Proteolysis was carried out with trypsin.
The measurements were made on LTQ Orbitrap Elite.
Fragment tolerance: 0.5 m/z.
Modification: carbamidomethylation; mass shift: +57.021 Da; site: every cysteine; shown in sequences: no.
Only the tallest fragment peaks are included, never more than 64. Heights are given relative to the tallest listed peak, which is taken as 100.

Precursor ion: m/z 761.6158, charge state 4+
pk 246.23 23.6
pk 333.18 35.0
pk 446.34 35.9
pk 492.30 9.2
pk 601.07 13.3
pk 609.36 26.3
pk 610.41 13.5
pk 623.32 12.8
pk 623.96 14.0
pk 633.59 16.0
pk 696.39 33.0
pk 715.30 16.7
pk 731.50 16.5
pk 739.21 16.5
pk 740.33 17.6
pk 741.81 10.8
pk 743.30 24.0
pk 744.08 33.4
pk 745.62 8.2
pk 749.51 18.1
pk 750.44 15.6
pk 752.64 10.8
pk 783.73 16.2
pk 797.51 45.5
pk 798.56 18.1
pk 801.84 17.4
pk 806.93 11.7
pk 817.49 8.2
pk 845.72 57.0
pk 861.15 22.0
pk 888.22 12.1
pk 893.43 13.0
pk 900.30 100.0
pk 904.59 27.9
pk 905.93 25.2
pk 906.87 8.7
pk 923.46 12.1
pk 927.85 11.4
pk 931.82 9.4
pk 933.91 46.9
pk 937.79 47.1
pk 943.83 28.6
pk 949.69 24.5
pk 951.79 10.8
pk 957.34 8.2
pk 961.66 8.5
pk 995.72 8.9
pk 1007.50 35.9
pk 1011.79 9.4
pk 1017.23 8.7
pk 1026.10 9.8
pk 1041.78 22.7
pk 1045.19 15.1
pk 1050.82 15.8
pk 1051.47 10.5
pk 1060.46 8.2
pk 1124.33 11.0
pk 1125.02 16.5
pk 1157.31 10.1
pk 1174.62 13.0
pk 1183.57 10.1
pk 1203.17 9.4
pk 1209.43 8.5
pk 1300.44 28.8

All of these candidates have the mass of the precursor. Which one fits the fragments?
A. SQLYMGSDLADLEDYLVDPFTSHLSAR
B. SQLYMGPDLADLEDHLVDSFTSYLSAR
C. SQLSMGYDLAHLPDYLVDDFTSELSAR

Best fit: B

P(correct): 99%
Peak annotations:
m/z 246.23: y2
m/z 333.18: y3
m/z 446.34: y4
m/z 492.30: b4
m/z 609.36: y5
m/z 610.41: y5 isotope
m/z 623.32: b5
m/z 696.39: y6
m/z 797.51: y7
m/z 798.56: y7 isotope
m/z 900.30: b16 2+
m/z 943.83: y25 3+
m/z 949.69: b17 2+
m/z 1050.82: b19 2+
m/z 1124.33: b20 2+
m/z 1174.62: b21 2+ or b11-NH3